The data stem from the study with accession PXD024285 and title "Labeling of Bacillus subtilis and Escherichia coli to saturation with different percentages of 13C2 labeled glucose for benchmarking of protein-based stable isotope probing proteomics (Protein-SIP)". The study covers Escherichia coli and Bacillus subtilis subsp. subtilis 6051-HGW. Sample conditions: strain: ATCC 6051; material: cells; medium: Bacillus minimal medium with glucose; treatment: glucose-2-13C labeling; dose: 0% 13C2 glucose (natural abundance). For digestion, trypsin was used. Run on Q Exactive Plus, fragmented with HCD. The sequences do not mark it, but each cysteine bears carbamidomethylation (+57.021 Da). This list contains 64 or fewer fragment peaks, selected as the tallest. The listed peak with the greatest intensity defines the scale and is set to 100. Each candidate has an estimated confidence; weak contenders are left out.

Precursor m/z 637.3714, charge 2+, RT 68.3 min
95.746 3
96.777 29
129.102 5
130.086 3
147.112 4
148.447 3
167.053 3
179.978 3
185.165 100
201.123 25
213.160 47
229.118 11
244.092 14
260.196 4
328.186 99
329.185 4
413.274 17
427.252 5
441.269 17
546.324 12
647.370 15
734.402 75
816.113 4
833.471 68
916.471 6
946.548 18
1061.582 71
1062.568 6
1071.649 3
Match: IVDIVSTGQTLK
Probability correct: 99%
Theoretical neutral mass: 1272.7289 Da
Explained intensity: 89%
Bond coverage: 8 of 11
Source protein: ATP phosphoribosyltransferase (hisG, O34520)
Protein positions: 154-165
Organism: Bacillus subtilis
Precursor neutral mass: 1272.728 Da
Residues the ladder does not order: I1-V2, G8-T10
Labelled peaks:
y1-H2O	129.10
y1-NH3	130.09
y1	147.11
a2	185.17
internal DI-CO	201.12
b2	213.16
internal DI	229.12
y2	260.20
b3	328.19
a4	413.27
internal VDIV	427.25
b4	441.27
y5	546.32
y6	647.37
y7	734.40
y8	833.47
y9	946.55
y10	1061.58